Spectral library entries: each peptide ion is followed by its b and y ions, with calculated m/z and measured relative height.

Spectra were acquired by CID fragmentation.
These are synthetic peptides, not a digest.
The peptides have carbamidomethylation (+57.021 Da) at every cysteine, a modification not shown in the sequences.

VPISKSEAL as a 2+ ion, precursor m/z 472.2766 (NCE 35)
132.10:1 y1 / 197.13:23 b2 / 203.14:5 y2 / 263.17:1 b5++ / 306.69:1 b6++ / 310.21:8 b3
317.67:1 y6++ / 332.18:1 y3 / 371.21:1 b7++ / 422.74:100 y8++ / 525.34:3 b5 / 547.31:11 y5
612.37:1 b6 / 634.34:87 y6 / 741.41:7 b7 / 747.42:95 y7 / 812.45:13 b8 / 844.48:28 y8

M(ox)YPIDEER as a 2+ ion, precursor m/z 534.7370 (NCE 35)
175.12:1 y1 / 274.62:1 y4++ / 304.16:5 y2 / 311.11:29 b2 / 331.16:1 y5++ / 379.69:16 y6++
408.16:2 b3 / 433.20:7 y3 / 461.22:1 y7++ / 521.24:3 b4 / 548.23:9 y4 / 636.27:4 b5
661.32:5 y5 / 758.37:100 y6 / 765.31:3 b6 / 894.35:1 b7 / 921.43:2 y7

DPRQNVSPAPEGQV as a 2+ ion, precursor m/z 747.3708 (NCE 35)
246.14:1 y2 / 303.17:2 y3 / 369.19:2 b3 / 399.20:1 b7++ / 432.21:1 y4 / 483.24:1 b9++
497.25:3 b4 / 529.26:88 y5 / 531.77:1 b10++ / 596.29:12 b11++ / 600.30:4 y6 / 611.29:3 b5
624.80:2 b12++ / 641.33:2 y12++ / 688.83:59 b13++ / 689.86:30 y13++ / 697.35:73 y7 / 710.36:79 b6
784.38:100 y8 / 797.39:51 b7 / 883.45:4 y9 / 894.44:1 b8 / 965.48:82 b9 / 997.49:3 y10
1062.53:1 b10 / 1125.55:5 y11 / 1191.58:9 b11 / 1248.60:4 b12 / 1281.65:1 y12 / 1376.66:1 b13

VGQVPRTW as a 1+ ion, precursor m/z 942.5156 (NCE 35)
285.16:15 b3 / 306.14:6 y2 / 384.22:10 b4 / 462.25:4 y3 / 481.28:4 b5 / 559.30:100 y4
637.38:97 b6 / 658.37:29 y5 / 738.43:46 b7 / 786.43:13 y6 / 843.45:9 y7

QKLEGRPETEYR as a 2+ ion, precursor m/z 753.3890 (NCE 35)
338.18:100 y2 / 370.24:2 b3 / 397.69:2 y6++ / 405.24:1 b7++ / 467.22:1 y3 / 475.74:1 y7++
499.29:4 b4 / 504.25:24 y8++ / 568.27:34 y4 / 584.80:2 b10++ / 625.31:10 y10++ / 666.33:4 b11++
689.36:5 y11++ / 697.32:3 y5 / 712.41:14 b6 / 794.37:33 y6 / 809.46:1 b7 / 938.51:19 b8
950.47:1 y7 / 1007.49:20 y8 / 1039.55:1 b9 / 1136.53:2 y9 / 1168.60:59 b10 / 1249.62:2 y10
1331.66:17 b11 / 1377.71:1 y11

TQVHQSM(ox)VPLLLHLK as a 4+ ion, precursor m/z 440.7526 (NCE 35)
133.09:1 y3+++ / 147.11:2 y1 / 199.13:1 y3++ / 208.48:1 y5+++ / 230.11:14 b2 / 233.62:2 b4++
246.17:1 y6+++ / 255.67:4 y4++ / 260.20:2 y2 / 278.53:2 y7+++ / 311.55:2 y8+++ / 312.22:9 y5++
329.18:3 b3 / 341.17:3 b6++ / 360.56:1 y9+++ / 389.57:4 y10+++ / 397.26:15 y3 / 414.69:4 b7++
417.28:36 y7++ / 432.26:46 y11+++ / 464.22:21 b8++ / 466.24:5 b4 / 477.94:6 y12+++ / 500.94:4 b13+++
510.34:16 y4 / 510.97:100 y13+++ / 512.75:12 b9++ / 538.63:4 b14+++ / 540.34:3 y9++ / 553.65:22 y14+++
569.29:18 b10++ / 583.85:5 y10++ / 594.30:1 b5 / 623.42:20 y5 / 625.83:3 b11++ / 647.88:2 y11++
681.33:1 b6 / 682.37:1 b12++ / 716.41:1 y12++ / 736.51:3 y6 / 765.94:1 y13++ / 828.37:1 b7
833.56:10 y7 / 927.44:2 b8 / 932.63:1 y8 / 1079.66:1 y9

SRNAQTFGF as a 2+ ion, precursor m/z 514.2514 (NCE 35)
166.09:22 y1 / 215.11:1 b4++ / 223.11:53 y2 / 244.14:4 b2 / 279.14:1 b5++ / 329.67:1 b6++
358.18:3 b3 / 370.18:27 y3 / 403.20:12 b7++ / 429.22:10 b4 / 431.71:26 b8++ / 471.22:40 y4
557.28:62 b5 / 599.28:7 y5 / 658.33:44 b6 / 670.32:1 y6 / 784.36:6 y7 / 805.40:100 b7
862.42:39 b8 / 940.46:1 y8

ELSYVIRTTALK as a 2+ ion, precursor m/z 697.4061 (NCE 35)
243.13:8 b2 / 260.20:18 y2 / 330.17:4 b3 / 331.23:13 y3 / 345.22:1 y6++ / 401.76:2 y7++
431.25:1 b7++ / 432.28:7 y4 / 451.30:5 y8++ / 481.77:1 b8++ / 493.23:4 b4 / 532.83:45 y9++
533.33:45 y5 / 567.81:13 b10++ / 576.34:100 y10++ / 592.30:9 b5 / 624.35:6 b11++ / 632.88:49 y11++
689.43:63 y6 / 705.38:1 b6 / 802.51:84 y7 / 861.48:18 b7 / 901.58:58 y8 / 962.53:8 b8
1063.58:20 b9 / 1064.65:38 y9 / 1134.62:68 b10 / 1151.68:52 y10 / 1247.70:98 b11 / 1264.76:2 y11

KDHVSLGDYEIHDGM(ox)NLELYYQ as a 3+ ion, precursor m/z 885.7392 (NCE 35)
284.15:1 b5++ / 310.14:7 y2 / 369.20:1 b7++ / 381.19:1 b3 / 426.71:1 b8++ / 473.20:4 y3
480.26:1 b4 / 508.25:1 b9++ / 567.29:1 b5 / 572.77:1 b10++ / 586.29:3 y4 / 629.31:1 b11++
680.37:1 b6 / 697.84:1 b12++ / 699.80:1 y11++ / 715.33:2 y5 / 737.39:1 b7 / 755.35:3 b13++
756.35:1 y12++ / 820.87:1 y13++ / 828.41:4 y6 / 852.42:1 b8 / 857.38:2 b15++ / 902.40:1 y14++
914.40:2 b16++ / 942.46:1 y7 / 959.91:1 y15++ / 970.94:11 b17++ / 988.42:1 y16++ / 1015.48:1 b9
1035.47:23 b18++ / 1089.49:2 y8 / 1092.01:56 b19++ / 1138.01:1 y19++ / 1144.53:1 b10 / 1146.51:1 y9
1173.54:100 b20++ / 1206.54:1 y20++ / 1255.07:55 b21++ / 1257.61:2 b11 / 1261.54:1 y10 / 1264.06:2 y21++
1394.67:1 b12 / 1398.60:1 y11 / 1509.70:1 b13 / 1511.68:1 y12 / 1566.72:1 b14 / 1640.73:1 y13

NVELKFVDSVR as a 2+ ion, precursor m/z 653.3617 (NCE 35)
214.12:14 b2 / 274.19:1 y2 / 288.16:1 y5++ / 292.67:1 b5++ / 343.16:30 b3 / 361.22:47 y3
366.21:1 b6++ / 425.74:5 y7++ / 456.25:13 b4 / 473.26:1 b8++ / 476.25:15 y4 / 482.28:10 y8++
516.77:1 b9++ / 546.81:22 y9++ / 566.31:1 b10++ / 575.31:28 y5 / 584.34:3 b5 / 596.34:5 y10++
722.38:100 y6 / 731.41:9 b6 / 830.48:6 b7 / 850.48:52 y7 / 945.50:32 b8 / 963.56:35 y8
1032.54:1 b9 / 1092.60:29 y9 / 1131.60:2 b10 / 1191.67:1 y10

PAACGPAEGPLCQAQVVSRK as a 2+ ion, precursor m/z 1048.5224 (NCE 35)
303.21:1 y2 / 390.25:6 y3 / 400.16:5 b4 / 457.19:5 b5 / 489.31:12 y4 / 554.24:3 b6
588.38:13 y5 / 625.28:8 b7 / 643.36:2 y11++ / 671.87:5 y12++ / 716.44:11 y6 / 736.39:10 y13++
754.32:31 b8 / 787.48:16 y7 / 811.34:6 b9 / 820.43:16 y15++ / 848.94:15 y16++ / 908.39:1 b10
915.54:33 y8 / 928.96:34 y17++ / 964.48:38 y18++ / 975.47:14 b19++ / 1000.00:10 y19++ / 1021.48:8 b11
1075.57:16 y9 / 1181.51:4 b12 / 1188.65:1 y10 / 1285.70:29 y11 / 1309.57:4 b13 / 1342.73:100 y12
1380.60:5 b14 / 1471.77:19 y13 / 1508.66:4 b15 / 1542.81:3 y14 / 1607.73:8 b16 / 1639.86:19 y15
1696.88:16 y16 / 1706.80:10 b17 / 1793.83:1 b18 / 1856.91:1 y17 / 1927.95:1 y18 / 1949.93:1 b19
1998.98:1 y19

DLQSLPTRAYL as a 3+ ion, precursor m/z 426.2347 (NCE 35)
132.10:3 y1 / 229.12:25 b2 / 295.17:2 y2 / 312.18:1 y5++ / 357.18:3 b3 / 360.71:19 y6++
366.20:1 y3 / 417.25:100 y7++ / 444.21:1 b4 / 456.25:1 b8++ / 460.76:1 y8++ / 522.30:2 y4
524.79:3 y9++ / 557.29:1 b5 / 573.30:7 b10++ / 581.33:7 y10++ / 623.35:7 y5 / 654.35:9 b6
720.40:4 y6 / 755.39:1 b7

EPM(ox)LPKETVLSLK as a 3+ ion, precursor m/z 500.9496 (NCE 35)
147.11:3 y1 / 174.12:1 y3++ / 227.10:6 b2 / 230.66:4 y4++ / 260.20:11 y2 / 280.19:6 y5++
330.72:8 y6++ / 347.23:18 y3 / 374.14:1 b3 / 395.24:3 y7++ / 421.21:4 b7++ / 459.29:14 y8++
460.31:51 y4 / 471.73:12 b8++ / 487.22:13 b4 / 507.81:100 y9++ / 521.27:4 b9++ / 559.38:17 y5
564.36:54 y10++ / 584.27:1 b5 / 621.33:8 b11++ / 637.87:19 y11++ / 660.43:20 y6 / 677.87:3 b12++
686.40:15 y12++ / 789.47:12 y7 / 841.41:1 b7 / 917.57:1 y8 / 942.46:1 b8 / 1014.62:1 y9
1241.64:1 b11